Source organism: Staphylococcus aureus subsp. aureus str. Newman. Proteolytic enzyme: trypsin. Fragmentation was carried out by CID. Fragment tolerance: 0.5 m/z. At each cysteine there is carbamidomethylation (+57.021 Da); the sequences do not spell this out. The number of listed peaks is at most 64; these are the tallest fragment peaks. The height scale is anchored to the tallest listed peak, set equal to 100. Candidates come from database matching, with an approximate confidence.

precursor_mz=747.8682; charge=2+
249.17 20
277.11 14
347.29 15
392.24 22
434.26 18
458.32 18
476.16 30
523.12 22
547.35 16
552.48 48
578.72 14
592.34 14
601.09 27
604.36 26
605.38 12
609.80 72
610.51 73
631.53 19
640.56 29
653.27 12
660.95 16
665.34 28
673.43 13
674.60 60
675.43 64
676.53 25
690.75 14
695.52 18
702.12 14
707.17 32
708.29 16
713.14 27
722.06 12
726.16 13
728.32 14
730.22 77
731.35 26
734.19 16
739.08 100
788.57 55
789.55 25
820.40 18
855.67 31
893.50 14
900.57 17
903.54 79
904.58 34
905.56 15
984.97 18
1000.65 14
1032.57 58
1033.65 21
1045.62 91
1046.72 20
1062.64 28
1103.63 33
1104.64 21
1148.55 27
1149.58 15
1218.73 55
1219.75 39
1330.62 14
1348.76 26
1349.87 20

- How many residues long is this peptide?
  Number of residues: 13.

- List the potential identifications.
  FEDAEDIAKESLK
Estimated probability: 99%

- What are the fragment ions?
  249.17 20 a2
277.11 14 b2
347.29 15 y3
392.24 22 b3
434.26 18 unassigned
458.32 18 y4-18
476.16 30 y4
523.12 22 unassigned
547.35 16 unassigned
552.48 48 y10(2+)
578.72 14 unassigned
592.34 14 b5
601.09 27 unassigned
604.36 26 y5
605.38 12 y5 13C
609.80 72 y11(2+)
610.51 73 unassigned
631.53 19 unassigned
640.56 29 unassigned
653.27 12 unassigned
660.95 16 unassigned
665.34 28 unassigned
673.43 13 unassigned
674.60 60 y12(2+)
675.43 64 y6
676.53 25 y6 13C
690.75 14 unassigned
695.52 18 unassigned
702.12 14 unassigned
707.17 32 b6
708.29 16 b6 13C
713.14 27 unassigned
722.06 12 unassigned
726.16 13 unassigned
728.32 14 unassigned
730.22 77 unassigned
731.35 26 unassigned
734.19 16 unassigned
739.08 100 prec-18(2+)
788.57 55 y7
789.55 25 y7 13C
820.40 18 b7
855.67 31 unassigned
893.50 14 unassigned
900.57 17 unassigned
903.54 79 y8
904.58 34 y8 13C
905.56 15 unassigned
984.97 18 unassigned
1000.65 14 unassigned
1032.57 58 y9
1033.65 21 y9 13C
1045.62 91 unassigned
1046.72 20 unassigned
1062.64 28 unassigned
1103.63 33 y10
1104.64 21 y10 13C
1148.55 27 b10
1149.58 15 b10 13C
1218.73 55 y11
1219.75 39 y11 13C
1330.62 14 b12-18 or y12-17
1348.76 26 b12
1349.87 20 b12 13C

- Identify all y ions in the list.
  y3, y4, y5, y6, y7, y8, y9, y10, y11 and y12.

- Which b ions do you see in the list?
  b2, b3, b5, b6, b7, b10 and b12.

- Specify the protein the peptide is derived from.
  Uncharacterized protein (NWMN_1196, A0A0H3KG60), residues 22 to 34.

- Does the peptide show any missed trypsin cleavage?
  Yes, 1; the enzyme did not cut after K9.